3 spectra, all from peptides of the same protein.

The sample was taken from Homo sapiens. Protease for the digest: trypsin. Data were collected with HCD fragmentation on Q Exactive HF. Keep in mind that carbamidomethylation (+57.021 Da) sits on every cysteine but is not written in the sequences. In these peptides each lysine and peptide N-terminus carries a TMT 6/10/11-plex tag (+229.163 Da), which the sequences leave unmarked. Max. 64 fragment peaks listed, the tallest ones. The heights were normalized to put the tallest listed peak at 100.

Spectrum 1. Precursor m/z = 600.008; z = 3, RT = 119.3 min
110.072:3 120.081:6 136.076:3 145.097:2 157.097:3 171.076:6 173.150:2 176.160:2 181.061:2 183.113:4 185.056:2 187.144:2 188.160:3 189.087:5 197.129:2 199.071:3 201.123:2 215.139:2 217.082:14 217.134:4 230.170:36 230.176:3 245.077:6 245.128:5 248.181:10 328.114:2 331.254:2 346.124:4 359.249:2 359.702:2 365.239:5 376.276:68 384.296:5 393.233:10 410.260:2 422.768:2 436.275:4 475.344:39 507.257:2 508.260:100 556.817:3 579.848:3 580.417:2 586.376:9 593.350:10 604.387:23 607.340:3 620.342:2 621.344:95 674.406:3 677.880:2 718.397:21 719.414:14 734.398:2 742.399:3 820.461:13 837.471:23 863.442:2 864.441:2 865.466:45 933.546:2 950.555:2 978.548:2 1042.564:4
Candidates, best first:
- YDLPFITDEVK - 99%
Marked peaks:
  120.081 immonium F
  136.076 immonium Y
  187.144 int(IT-CO)
  189.087 int(TD-CO)
  197.129 int(IT-H2O)
  199.071 int(TD-H2O)
  215.139 int(IT)
  217.082 int(TD)
  217.134 int(PF-CO)
  230.170 intact tag
  245.077 int(DE)
  245.128 int(PF)
  328.114 int(TDE-H2O)
  346.124 int(TDE)
  359.249 y1-NH3
  365.239 a1
  376.276 y1
  393.233 b1
  475.344 y2
  508.260 b2
  586.376 y3-H2O
  593.350 a3
  604.387 y3
  621.344 b3
  718.397 b4
  719.414 y4
  820.461 y5
  837.471 a5
  865.466 b5
  933.546 y6
  950.555 a6
  978.548 b6

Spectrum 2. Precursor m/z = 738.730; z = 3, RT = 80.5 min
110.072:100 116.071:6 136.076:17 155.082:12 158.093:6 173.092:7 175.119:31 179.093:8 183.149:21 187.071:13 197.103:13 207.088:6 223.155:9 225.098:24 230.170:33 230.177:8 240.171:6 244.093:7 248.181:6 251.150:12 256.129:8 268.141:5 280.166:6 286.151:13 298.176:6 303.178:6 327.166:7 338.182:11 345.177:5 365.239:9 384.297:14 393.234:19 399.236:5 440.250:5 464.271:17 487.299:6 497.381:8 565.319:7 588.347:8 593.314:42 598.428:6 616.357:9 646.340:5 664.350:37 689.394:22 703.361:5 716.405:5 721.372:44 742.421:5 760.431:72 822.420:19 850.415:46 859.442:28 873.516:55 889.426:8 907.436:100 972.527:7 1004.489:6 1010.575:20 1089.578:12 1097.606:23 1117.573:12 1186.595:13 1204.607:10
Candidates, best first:
- YAEAGEGPISHLATTALQR - 99%
Marked peaks:
  110.072 immonium H
  136.076 immonium Y
  155.082 int(GP)
  158.093 y1-NH3
  173.092 int(AT)
  175.119 y1
  187.071 int(GE)
  197.103 int(SH-CO)
  207.088 int(SH-H2O)
  223.155 int(HL-CO)
  225.098 int(SH)
  230.170 intact tag
  244.093 int(GEG)
  251.150 int(HL)
  280.166 int(PIS-H2O)
  286.151 y2-NH3
  298.176 int(PIS)
  303.178 y2
  338.182 int(ISH)
  345.177 int(ATTA)
  365.239 a1
  393.234 b1
  399.236 y3-NH3
  464.271 b2
  487.299 y4
  565.319 a3
  588.347 y5
  593.314 b3
  646.340 b4-H2O
  664.350 b4
  689.394 y6
  703.361 b5-H2O
  721.372 b5
  742.421 y7-H2O
  760.431 y7
  822.420 a6
  850.415 b6
  873.516 y8
  889.426 b7-H2O
  907.436 b7
  1004.489 b8
  1010.575 y9
  1089.578 a9
  1097.606 y10
  1117.573 b9
  1186.595 b10-H2O
  1204.607 b10

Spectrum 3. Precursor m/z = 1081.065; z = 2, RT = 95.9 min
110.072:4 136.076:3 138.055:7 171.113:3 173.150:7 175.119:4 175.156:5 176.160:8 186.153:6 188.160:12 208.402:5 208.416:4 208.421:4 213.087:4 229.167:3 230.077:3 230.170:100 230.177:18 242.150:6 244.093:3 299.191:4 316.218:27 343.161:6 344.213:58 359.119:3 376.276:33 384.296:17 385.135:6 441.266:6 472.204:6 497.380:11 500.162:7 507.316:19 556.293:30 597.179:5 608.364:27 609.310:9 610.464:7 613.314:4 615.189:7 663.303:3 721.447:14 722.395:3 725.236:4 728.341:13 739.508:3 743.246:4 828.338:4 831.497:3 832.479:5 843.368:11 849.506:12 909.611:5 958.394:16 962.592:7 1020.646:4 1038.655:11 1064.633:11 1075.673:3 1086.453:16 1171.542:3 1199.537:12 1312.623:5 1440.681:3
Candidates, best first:
- NPDGDDDQLIQITMK - 99%
Marked peaks:
  213.087 int(PD)
  230.170 intact tag
  242.150 int(QL)
  244.093 int(DQ)
  316.218 a1
  344.213 b1
  359.119 int(DDQ)
  376.276 y1
  385.135 int(PDGD)
  441.266 b2
  472.204 int(DDQL)
  500.162 int(PDGDD)
  507.316 y2
  556.293 b3
  608.364 y3
  613.314 b4
  615.189 int(PDGDDD)
  721.447 y4
  728.341 b5
  831.497 y5-H2O
  832.479 y5-NH3
  843.368 b6
  849.506 y5
  958.394 b7
  962.592 y6
  1075.673 y7
  1086.453 b8
  1171.542 a9
  1199.537 b9
  1312.623 b10
  1440.681 b11

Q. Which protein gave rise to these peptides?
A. Microsomal triglyceride transfer protein large subunit (MTTP, P55157).

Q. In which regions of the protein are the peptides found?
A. NPDGDDDQLIQITMK (71-85), YAEAGEGPISHLATTALQR (492-510), YDLPFITDEVK (511-521).

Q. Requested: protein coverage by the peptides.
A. 45 out of 894 residues (5%).